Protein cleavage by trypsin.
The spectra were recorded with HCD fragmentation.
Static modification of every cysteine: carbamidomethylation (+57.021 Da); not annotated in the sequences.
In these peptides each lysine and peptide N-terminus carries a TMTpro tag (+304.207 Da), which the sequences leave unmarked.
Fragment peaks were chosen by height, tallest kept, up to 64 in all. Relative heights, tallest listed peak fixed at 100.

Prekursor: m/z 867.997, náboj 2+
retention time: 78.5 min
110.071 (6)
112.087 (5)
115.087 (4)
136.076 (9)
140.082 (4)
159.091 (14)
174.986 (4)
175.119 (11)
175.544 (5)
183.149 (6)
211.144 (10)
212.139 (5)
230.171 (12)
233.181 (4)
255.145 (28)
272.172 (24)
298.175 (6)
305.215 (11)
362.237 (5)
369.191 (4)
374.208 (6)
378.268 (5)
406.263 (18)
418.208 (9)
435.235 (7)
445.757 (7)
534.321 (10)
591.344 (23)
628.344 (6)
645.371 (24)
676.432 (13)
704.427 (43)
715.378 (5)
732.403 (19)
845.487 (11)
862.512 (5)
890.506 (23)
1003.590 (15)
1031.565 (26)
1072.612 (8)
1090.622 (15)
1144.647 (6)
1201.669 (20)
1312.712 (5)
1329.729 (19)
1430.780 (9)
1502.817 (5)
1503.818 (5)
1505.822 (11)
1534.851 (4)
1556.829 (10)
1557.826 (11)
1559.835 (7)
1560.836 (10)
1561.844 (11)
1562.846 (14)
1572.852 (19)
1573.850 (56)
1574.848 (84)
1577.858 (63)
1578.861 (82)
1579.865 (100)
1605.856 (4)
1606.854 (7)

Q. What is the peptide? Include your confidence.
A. TQGIWLSPLYPR
Conf.: near certain
Could also be: none in contention

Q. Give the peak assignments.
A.
- 175.12: y(1)
- 272.17: y(2)
- 435.24: y(3)
- 645.37: y(5)
- 732.40: y(6)
- 845.49: y(7)
- 1031.57: y(8)
- 1144.65: y(9)
- 1201.67: y(10)
- 1329.73: y(11)
- 406.26: b(1)
- 534.32: b(2)
- 591.34: b(3)
- 704.43: b(4)
- 890.51: b(5)
- 1003.59: b(6)
- 1090.62: b(7)
- 255.15: y(2)-NH3
- 418.21: y(3)-NH3
- 628.34: y(5)-NH3
- 715.38: y(6)-NH3
- 1312.71: y(11)-NH3
- 1072.61: b(7)-H2O
- 378.27: a(1)
- 676.43: a(4)
- 862.51: a(5)
- 298.18: int. LSP
- 374.21: int. PLY
- 112.09: imm. R-NH3
- 136.08: imm. Y
- 159.09: imm. W
- 305.22: intact tag

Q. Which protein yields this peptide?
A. Tyrosyl-DNA phosphodiesterase 1 (TDP1, Q9NUW8), residues 293 to 304.

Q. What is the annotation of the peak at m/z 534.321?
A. The peak at m/z 534.321 is assigned to b(2), which represents the first 2 residues (TQ), charge 1+.